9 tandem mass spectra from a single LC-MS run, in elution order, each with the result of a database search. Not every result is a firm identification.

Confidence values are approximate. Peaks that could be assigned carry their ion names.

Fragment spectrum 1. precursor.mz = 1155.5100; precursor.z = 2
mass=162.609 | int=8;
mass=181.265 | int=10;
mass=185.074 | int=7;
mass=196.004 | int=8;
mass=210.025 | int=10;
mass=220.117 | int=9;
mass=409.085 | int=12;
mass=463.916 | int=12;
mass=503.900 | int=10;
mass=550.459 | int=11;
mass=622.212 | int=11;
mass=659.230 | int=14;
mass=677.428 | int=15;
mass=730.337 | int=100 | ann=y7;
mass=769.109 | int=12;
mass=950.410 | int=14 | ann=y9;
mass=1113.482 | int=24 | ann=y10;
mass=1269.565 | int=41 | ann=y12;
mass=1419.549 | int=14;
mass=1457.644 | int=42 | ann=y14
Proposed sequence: SIAFC[+57.0215]C[+57.0215]ISTGVYGYPNDDAAK isolated at M+1, 90%

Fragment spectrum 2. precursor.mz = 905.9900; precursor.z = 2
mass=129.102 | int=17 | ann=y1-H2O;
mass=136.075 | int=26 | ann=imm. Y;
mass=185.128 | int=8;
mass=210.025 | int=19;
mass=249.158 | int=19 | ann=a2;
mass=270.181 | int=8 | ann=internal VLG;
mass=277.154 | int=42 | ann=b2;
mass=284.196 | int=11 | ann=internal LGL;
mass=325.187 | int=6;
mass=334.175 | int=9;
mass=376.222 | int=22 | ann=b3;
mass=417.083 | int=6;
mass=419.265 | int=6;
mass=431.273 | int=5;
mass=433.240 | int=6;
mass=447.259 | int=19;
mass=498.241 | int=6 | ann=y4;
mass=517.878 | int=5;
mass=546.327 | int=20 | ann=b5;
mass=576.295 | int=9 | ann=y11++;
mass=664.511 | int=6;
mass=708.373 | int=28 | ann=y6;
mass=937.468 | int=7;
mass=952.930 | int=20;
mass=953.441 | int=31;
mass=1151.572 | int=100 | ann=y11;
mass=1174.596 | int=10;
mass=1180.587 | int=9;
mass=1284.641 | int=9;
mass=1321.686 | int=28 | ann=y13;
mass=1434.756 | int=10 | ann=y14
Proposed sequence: YLVLGLPTGSTPLGMYK isolated at M+1, 90%

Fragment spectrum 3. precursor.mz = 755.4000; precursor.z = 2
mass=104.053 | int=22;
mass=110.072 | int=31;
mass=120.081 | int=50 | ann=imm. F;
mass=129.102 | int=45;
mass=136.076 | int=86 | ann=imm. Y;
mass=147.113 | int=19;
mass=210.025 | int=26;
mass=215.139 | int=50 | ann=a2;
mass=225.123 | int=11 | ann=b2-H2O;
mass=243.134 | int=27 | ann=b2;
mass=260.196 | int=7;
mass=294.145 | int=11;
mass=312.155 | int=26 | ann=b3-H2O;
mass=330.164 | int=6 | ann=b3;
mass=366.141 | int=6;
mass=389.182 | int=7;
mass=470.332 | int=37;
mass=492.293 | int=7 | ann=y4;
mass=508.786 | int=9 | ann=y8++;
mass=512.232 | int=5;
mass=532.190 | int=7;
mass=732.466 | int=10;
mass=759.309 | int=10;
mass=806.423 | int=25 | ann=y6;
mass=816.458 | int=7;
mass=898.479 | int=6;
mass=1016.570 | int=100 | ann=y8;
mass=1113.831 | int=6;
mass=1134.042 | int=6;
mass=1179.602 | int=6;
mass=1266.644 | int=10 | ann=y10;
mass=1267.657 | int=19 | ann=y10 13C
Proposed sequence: EISYPLWQLGFR isolated at M+1, 80%; something else, 20%

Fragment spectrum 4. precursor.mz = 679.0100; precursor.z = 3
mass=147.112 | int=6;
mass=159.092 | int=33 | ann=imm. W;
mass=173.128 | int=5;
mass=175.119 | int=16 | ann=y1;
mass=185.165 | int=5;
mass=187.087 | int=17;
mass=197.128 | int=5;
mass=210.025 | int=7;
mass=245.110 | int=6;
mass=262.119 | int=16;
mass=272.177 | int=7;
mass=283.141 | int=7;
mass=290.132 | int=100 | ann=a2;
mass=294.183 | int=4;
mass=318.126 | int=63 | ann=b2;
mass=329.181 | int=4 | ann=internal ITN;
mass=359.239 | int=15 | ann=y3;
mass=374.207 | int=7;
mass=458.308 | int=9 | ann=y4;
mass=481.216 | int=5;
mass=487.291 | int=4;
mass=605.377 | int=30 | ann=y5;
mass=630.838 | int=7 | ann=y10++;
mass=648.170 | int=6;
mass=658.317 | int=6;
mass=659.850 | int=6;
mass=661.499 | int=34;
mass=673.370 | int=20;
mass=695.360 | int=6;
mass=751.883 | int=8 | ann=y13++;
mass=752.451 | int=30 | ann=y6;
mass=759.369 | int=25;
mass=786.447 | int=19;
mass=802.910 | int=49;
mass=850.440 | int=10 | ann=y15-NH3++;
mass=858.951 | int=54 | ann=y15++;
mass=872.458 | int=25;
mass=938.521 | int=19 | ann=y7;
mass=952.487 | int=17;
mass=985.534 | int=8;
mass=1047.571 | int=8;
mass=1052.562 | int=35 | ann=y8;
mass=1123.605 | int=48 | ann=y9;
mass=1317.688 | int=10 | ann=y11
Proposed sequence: MWITNAGHANWFFVLAR isolated at M+1, 95%

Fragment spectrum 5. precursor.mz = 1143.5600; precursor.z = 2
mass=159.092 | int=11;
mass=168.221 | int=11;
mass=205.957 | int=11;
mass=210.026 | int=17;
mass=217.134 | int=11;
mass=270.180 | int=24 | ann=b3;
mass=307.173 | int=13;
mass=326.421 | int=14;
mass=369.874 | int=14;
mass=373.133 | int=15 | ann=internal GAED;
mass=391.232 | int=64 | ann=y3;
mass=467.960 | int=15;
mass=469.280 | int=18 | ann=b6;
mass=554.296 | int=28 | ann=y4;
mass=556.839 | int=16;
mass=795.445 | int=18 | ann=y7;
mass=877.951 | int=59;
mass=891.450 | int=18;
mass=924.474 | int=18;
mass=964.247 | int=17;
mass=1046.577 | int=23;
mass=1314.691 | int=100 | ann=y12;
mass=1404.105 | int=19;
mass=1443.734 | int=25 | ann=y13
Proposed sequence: GVIAGAEDEEPFAFGGAIYPFK isolated at M+1, 90%

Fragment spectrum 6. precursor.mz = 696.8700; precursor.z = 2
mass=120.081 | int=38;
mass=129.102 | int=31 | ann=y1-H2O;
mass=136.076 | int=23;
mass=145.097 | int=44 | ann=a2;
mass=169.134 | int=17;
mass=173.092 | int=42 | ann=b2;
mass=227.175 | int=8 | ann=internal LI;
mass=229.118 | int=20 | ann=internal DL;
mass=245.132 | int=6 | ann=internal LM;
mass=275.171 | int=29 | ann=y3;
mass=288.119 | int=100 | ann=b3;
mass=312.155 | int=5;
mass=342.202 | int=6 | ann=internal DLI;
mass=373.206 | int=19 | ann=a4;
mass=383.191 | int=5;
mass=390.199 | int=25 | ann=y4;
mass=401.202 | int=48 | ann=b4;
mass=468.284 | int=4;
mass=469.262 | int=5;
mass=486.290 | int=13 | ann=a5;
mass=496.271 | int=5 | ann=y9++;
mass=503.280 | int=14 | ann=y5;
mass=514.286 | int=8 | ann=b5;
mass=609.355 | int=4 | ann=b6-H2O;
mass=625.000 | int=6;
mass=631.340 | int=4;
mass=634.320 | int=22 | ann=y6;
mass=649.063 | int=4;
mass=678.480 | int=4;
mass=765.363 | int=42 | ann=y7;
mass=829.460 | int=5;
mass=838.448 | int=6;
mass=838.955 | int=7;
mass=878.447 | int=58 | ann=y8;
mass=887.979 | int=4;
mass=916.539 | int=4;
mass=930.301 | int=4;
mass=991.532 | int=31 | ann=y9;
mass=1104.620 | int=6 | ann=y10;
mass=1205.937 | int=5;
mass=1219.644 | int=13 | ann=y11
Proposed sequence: TADLILMMLDAGK isolated at M+1, 99%

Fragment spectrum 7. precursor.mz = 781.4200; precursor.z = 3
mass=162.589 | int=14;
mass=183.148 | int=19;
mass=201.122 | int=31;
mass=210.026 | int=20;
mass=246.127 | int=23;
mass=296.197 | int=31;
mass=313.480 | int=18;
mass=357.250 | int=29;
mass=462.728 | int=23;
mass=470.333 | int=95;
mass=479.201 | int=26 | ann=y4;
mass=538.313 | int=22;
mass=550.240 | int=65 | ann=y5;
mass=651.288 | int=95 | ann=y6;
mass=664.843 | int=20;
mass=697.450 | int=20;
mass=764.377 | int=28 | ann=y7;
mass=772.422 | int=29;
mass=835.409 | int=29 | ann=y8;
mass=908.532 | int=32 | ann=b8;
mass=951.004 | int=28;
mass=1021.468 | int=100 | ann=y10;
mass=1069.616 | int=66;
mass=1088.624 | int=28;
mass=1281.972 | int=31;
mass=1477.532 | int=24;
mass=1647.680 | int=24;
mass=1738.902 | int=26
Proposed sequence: LKDEIPLVLDALGEALTASGC[+57.0215]R isolated at M+1, 90%

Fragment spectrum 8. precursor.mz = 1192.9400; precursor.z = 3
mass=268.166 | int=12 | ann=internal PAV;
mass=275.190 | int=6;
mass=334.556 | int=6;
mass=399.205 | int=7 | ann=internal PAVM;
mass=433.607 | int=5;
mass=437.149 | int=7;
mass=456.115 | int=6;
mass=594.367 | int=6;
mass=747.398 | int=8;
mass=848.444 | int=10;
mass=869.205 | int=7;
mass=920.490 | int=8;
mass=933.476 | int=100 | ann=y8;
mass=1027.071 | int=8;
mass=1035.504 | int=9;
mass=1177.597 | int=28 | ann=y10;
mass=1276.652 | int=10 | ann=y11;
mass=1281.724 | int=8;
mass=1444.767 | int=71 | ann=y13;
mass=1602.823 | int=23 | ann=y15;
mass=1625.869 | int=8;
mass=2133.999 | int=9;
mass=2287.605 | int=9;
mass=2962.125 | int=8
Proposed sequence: LNVFVTHGGLGSVTELSMMGTPAVMIPLFADQSR isolated at M+1, 35%; LN[+0.9840]VFVTHGGLGSVTELSMMGTPAVMIPLFADQSR, 25%; something else, 40%
The extra dalton could be deamidation or an isotope peak.

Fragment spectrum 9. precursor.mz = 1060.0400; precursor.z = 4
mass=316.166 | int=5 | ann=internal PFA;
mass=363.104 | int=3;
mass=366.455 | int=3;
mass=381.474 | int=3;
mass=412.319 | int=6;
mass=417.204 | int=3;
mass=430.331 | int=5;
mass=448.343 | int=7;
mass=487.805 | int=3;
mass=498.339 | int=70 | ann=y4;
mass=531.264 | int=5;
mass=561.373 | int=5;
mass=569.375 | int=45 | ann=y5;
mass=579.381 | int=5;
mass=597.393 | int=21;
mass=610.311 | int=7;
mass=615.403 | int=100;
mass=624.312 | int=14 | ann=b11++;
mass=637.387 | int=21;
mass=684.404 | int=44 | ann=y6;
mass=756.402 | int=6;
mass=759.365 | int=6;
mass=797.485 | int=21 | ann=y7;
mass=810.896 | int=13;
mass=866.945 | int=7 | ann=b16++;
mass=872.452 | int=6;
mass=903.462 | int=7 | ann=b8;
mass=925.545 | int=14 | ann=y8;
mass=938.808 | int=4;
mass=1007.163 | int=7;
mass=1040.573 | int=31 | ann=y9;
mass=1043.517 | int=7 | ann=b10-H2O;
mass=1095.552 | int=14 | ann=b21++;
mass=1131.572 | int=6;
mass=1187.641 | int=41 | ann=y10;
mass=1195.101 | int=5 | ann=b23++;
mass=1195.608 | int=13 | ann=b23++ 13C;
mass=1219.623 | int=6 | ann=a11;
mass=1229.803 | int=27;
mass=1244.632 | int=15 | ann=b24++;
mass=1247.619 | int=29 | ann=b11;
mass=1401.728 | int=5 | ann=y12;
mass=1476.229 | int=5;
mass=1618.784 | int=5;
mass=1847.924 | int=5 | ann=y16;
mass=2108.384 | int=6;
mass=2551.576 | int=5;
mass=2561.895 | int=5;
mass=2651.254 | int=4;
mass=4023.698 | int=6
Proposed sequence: THHLVSVETGWPFAGIGSEIAAQVMESDVFDQLDAPLLR isolated at M+1, 90%

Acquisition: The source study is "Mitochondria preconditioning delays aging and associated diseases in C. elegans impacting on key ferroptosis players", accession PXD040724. The sample comes from Caenorhabditis elegans. Sample details: material: whole worms; extract: tryptic digest of worm lysate. Digest: trypsin. Data acquired on Q Exactive.